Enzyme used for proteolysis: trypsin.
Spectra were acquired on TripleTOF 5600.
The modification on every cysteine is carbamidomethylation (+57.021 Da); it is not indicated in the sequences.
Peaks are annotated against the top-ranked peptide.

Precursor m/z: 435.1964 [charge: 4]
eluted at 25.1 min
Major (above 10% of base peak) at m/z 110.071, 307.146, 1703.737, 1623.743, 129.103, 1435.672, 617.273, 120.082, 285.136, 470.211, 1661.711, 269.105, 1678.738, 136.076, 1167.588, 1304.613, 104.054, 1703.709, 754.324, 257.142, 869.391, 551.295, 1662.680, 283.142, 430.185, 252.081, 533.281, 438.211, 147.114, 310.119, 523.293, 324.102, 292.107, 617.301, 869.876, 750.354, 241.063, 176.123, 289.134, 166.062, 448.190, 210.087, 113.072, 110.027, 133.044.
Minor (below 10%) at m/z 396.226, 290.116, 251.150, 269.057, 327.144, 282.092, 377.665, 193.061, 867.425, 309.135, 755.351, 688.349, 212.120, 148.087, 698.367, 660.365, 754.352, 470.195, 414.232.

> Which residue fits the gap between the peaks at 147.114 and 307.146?
Subtraction gives 160.032, which matches the residue mass of cysteine (C) with carbamidomethylation (160.031).

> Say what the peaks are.
- 147.114: y1 +K
- 307.146: y2 +C
- 470.211: y3 +Y
- 617.273: y4 +F
- 754.324: y5 +H
- 377.665: y5²⁺
- 867.425: y6 +I
- 1167.588: y9 +GDK
- 1304.613: y10 +H
- 1435.672: y11 +M
- 1623.743: y13 +GM
- 129.103: y1-H2O
- 289.134: y2-H2O
- 290.116: y2-NH3
- 869.391: precursor²⁺
- 310.119: internal HGD
- 438.211: internal HGDK
- 104.054: imm(M)
- 110.071: imm(H)
- 120.082: imm(F)
- 133.044: imm(C(cam))
- 136.076: imm(Y)

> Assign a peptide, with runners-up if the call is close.
NGMMHGDKIHFYCK
Certainty: 0.99

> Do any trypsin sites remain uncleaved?
The sequence shows 1: after K8.

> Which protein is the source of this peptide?
Beta-2-glycoprotein 1 (Apoh, Q01339), residues 288 to 301; the same sequence is also encoded elsewhere (other genes: 1).